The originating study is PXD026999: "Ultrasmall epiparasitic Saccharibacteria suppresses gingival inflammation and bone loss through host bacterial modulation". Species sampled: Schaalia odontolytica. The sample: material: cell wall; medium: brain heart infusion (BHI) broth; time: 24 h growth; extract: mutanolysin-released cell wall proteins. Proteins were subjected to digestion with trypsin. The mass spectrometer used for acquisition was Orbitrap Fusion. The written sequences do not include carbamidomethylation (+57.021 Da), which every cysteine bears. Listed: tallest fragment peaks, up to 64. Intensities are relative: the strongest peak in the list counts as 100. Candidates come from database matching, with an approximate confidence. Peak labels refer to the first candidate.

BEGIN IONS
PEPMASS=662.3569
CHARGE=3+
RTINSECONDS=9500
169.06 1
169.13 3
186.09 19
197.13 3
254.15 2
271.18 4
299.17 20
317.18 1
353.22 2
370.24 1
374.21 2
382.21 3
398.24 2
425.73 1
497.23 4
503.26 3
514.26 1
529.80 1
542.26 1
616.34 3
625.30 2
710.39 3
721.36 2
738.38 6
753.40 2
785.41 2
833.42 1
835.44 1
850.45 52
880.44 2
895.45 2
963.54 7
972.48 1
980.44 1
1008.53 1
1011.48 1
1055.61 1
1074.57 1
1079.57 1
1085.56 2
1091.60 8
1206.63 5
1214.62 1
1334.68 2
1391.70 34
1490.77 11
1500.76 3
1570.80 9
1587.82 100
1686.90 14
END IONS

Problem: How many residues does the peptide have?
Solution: A total of 18 residues.

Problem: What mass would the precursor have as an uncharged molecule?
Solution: Taking the proton mass 1.00728 off the m/z and then multiplying by 3 gives 1984.049 Da.

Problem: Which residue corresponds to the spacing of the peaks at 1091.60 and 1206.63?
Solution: Gap of 115.03 observed, consistent with residue mass 115.03 for aspartate (D).

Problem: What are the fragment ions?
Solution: b2-17 (169.06), int VP-28 (169.13), b2 (186.09), int VP (197.13), int PVG (254.15), a3 (271.18), b3 (299.17), int VPVG (353.22), a4 (370.24), y3 (374.21), int PVGQ (382.21), b4 (398.24), y7^2 (425.73), int PVGQD (497.23), y4 (503.26), y5 (616.34), int PVGQDQ (625.30), y6 (753.40), y14-18^2 (785.41), y7-17 (833.42), y15-17^2 (835.44), y7 (850.45), y8 (963.54), y9-17 (1074.57), y9 (1091.60), y10 (1206.63), y11 (1334.68), y12 (1391.70), y13 (1490.77), y14-17 (1570.80), y14 (1587.82), y15 (1686.90)

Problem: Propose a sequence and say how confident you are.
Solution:
#1 ANIVPVGQDQLPHLEQAR - high

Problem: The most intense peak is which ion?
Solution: The peak at m/z 1587.82 is assigned to y14, which represents the last 14 residues (PVGQDQLPHLEQAR), charge 1+.

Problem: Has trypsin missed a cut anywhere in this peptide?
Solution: Missed cleavages: none.